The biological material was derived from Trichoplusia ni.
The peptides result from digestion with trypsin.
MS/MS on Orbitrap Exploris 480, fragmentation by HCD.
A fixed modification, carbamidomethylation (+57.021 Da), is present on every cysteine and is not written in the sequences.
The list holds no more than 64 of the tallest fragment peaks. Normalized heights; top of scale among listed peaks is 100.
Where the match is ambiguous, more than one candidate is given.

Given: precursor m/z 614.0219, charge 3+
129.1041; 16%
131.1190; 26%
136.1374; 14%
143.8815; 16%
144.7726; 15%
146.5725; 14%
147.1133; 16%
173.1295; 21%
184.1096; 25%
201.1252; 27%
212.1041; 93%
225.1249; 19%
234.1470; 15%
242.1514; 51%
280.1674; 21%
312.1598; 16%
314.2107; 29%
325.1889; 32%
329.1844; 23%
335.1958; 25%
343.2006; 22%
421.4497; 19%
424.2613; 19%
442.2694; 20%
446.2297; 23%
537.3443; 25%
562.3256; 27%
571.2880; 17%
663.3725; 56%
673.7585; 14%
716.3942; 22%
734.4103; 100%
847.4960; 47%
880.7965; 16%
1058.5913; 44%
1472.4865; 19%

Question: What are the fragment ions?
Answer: 147.1133 y1; 234.1470 y2; 335.1958 y3; 562.3256 y5; 663.3725 y6; 734.4103 y7; 847.4960 y8; 1058.5913 y10; 242.1514 b2; 343.2006 b3; 442.2694 b4; 129.1041 y1-H2O; 446.2297 y4-NH3; 716.3942 y7-H2O; 225.1249 b2-NH3; 325.1889 b3-H2O; 424.2613 b4-H2O; 537.3443 b5-H2O; 173.1295 internal TV-CO; 184.1096 internal NP-CO; 201.1252 internal TV; 212.1041 internal NP; 314.2107 internal TVL; 329.1844 internal QTV

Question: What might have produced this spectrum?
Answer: IQTVLINPNIATVQTSK
How sure: 99%

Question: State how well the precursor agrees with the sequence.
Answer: That is an error of -1.5 ppm, since the calculated m/z is 614.0228.

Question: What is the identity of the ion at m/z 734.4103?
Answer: m/z 734.4103, ion y7, the last 7 residues (ATVQTSK), charge 1+.

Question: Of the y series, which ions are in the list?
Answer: y1, y2, y3, y5, y6, y7, y8 and y10.